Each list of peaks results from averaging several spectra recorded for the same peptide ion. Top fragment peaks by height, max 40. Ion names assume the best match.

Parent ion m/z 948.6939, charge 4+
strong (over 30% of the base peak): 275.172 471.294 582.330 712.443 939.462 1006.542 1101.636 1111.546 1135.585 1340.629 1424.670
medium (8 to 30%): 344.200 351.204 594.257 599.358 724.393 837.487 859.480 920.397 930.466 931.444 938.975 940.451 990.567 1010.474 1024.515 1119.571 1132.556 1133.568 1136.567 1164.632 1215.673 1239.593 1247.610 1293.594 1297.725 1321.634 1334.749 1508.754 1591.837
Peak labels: 275.172 = y3 +GAK; 471.294 = y5 +PV; 599.358 = y6 +Q; 712.443 = y7 +I; 859.480 = y8 +M[Oxidation]; 1006.542 = y9 +F; 1135.585 = y10 +E; 594.257 = b5; 1293.594 = b11; 582.330 = y6-17
Sequence: YSM[Oxidation]PVPMMNIINGGEHADNNVDIQEFM[Oxidation]IQPVGAK, toss-up; or YSMPVPMM[Oxidation]NIINGGEHADNNVDIQEFM[Oxidation]IQPVGAK, long shot; or YSMPVPM[Oxidation]MNIINGGEHADNNVDIQEFM[Oxidation]IQPVGAK, long shot

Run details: The biological source of the sample is Escherichia coli. MS2 fragmentation method: HCD.